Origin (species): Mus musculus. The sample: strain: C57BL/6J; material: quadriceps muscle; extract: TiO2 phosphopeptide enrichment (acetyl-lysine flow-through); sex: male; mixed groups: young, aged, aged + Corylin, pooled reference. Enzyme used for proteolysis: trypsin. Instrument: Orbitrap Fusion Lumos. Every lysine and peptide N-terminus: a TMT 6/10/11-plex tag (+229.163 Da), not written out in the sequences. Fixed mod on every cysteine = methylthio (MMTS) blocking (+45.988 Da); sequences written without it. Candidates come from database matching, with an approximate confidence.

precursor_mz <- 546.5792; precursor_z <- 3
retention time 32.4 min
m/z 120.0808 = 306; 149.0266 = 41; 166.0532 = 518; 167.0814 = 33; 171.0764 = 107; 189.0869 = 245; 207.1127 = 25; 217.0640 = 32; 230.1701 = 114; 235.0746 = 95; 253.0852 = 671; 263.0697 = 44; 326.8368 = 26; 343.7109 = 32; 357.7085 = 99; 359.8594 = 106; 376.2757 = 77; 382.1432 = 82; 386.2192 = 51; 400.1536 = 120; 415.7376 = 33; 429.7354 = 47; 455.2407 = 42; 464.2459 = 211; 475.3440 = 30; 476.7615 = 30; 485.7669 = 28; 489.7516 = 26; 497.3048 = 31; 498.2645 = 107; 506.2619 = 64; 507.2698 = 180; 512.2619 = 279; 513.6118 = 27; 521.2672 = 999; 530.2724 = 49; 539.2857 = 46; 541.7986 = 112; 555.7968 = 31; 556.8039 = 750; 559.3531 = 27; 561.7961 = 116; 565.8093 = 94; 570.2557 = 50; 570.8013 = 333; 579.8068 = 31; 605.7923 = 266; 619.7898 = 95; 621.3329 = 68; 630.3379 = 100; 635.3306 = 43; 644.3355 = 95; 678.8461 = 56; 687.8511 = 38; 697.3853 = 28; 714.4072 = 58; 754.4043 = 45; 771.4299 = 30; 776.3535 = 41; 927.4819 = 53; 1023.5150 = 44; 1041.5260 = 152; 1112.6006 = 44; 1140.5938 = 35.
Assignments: 120.0808 = immonium F, 166.0532 = y1, 189.0869 = y2-64, 230.1701 = intact tag, 235.0746 = y2-18, 253.0852 = y2, 357.7085 = b5^2+, 382.1432 = y3-18, 386.2192 = b6^2+, 400.1536 = y3, 429.7354 = b7^2+, 464.2459 = b8-98^2+, 497.3048 = b3-17, 521.2672 = b9-98^2+, 570.2557 = b9^2+, 570.8013 = b10-98^2+, 619.7898 = b10^2+, 644.3355 = b11-98^2+, 687.8511 = b12-98^2+, 697.3853 = b5-17, 714.4072 = b5, 754.4043 = b6-17, 771.4299 = b6, 927.4819 = b8-98, 1041.5260 = b9-98, 1140.5938 = b10-98
Match: RAGAEGSS(ph)NVFSM(ox) - 80%; or RAGAEGS(ph)SNVFSM(ox) - 15%
Positional isomers that this scan does not fully resolve.
Organism: Mus musculus